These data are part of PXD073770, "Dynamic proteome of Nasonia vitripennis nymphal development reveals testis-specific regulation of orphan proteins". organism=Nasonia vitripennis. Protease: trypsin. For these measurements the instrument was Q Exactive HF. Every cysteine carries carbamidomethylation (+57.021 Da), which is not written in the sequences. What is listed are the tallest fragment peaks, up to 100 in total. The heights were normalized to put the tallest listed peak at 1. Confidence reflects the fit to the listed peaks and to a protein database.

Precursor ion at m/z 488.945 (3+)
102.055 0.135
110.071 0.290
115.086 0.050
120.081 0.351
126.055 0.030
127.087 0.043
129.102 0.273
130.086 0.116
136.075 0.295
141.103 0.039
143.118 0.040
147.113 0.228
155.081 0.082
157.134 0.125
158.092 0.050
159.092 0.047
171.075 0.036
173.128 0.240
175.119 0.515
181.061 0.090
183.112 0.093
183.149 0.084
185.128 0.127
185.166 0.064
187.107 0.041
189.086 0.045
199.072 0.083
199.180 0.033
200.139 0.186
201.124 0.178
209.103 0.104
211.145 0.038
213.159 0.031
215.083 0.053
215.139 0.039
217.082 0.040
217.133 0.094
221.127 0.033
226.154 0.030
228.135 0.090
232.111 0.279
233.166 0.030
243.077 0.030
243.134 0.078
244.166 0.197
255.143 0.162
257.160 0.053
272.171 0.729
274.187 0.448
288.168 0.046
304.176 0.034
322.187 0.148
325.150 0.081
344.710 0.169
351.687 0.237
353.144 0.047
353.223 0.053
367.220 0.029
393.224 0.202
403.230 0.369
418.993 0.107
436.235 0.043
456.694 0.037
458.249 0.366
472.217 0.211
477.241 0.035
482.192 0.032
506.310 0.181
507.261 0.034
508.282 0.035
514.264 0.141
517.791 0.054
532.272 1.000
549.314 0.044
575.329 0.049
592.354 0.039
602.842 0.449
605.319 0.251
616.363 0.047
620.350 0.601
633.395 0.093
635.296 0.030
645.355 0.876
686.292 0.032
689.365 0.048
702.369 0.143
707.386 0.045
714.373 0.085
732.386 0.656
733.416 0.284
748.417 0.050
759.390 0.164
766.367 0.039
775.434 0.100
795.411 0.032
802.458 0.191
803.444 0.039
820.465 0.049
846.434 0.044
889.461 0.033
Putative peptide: LAHALNLSLEEVR [99%]
PTMs: none
Molecular formula: C64H109N19O20
Theoretical neutral mass: 1463.8096 Da
Intensity explained: 50%
Bonds covered: 11 of 12
From protein: 2-oxoglutarate dehydrogenase, mitochondrial (A0A7M7QGC6)
Position in protein: 966-978
Peak identities: 175.119 is y1, 274.187 is y2, 403.230 is y3, 532.272 is y4, 645.355 is y5, 732.386 is y6, 185.128 is b2, 322.187 is b3, 393.224 is b4, 506.310 is b5, 620.350 is b6, 367.220 is b7++, 820.465 is b8, 158.092 is y1-NH3, 257.160 is y2-NH3, 514.264 is y4-H2O, 714.373 is y6-H2O, 304.176 is b3-H2O, 802.458 is b8-H2O, 803.444 is b8-NH3, 157.134 is a2, 592.354 is a6, 173.128 is int. LS-CO, 183.112 is int. LS-H2O, 200.139 is int. LN-CO, 201.124 is int. LS, 209.103 is int. AH, 215.139 is int. LE-CO, 228.135 is int. LN, 243.134 is int. LE, 102.055 is imm(E), 110.071 is imm(H)
Further peaks fit a co-eluting peptide: ESGPFWPR, 2+, precursor 488.24. Ions: 217.082 is b2, 272.171 is y2, 458.249 is y3, 605.319 is y4, 702.369 is y5, 759.390 is y6